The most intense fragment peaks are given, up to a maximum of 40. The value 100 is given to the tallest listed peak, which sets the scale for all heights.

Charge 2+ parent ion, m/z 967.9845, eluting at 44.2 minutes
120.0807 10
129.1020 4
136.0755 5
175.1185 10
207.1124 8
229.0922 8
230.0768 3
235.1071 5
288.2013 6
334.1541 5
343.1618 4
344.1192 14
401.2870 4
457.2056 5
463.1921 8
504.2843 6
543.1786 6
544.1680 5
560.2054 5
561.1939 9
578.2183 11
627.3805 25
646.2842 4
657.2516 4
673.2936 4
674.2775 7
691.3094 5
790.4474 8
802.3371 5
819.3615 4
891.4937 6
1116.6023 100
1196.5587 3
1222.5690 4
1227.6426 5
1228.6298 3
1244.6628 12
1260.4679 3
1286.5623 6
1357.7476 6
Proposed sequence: SFNNDLQPQTYPEILR
Probability: 99%
Other contenders: nothing close
Calculated monoisotopic mass: 1933.9534 Da | Precursor error: +0.5 ppm | Explained intensity: 85% | Stretches of unproven order: S1-F2, P8-Q9, P12-E13
Peak annotations:
mz,ion
120.08,Imm-F
136.08,Imm-Y
175.12,y1
207.11,a2
229.09,int NN
230.08,int ND
235.11,b2
288.20,y2
343.16,int NDL
344.12,int NND
401.29,y3
457.21,int NNDL
463.19,b4
560.21,b5-H2O
561.19,b5-NH3
578.22,b5
627.38,y5
673.29,b6-H2O
674.28,b6-NH3
691.31,b6
790.45,y6
802.34,b7-NH3
819.36,b7
891.49,y7
1116.60,y9
1227.64,y10-NH3
1244.66,y10
1357.75,y11

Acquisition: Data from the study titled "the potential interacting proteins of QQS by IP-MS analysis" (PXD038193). The sample derives from Arabidopsis thaliana. Sample details: material: anthers; time: flower stage 12-15; genotype: QQS overexpression (35S:QQS-Flag); extract: anti-FLAG immunoprecipitation. Proteins were proteolysed with trypsin. Spectra were acquired by HCD fragmentation; the instrument was LTQ.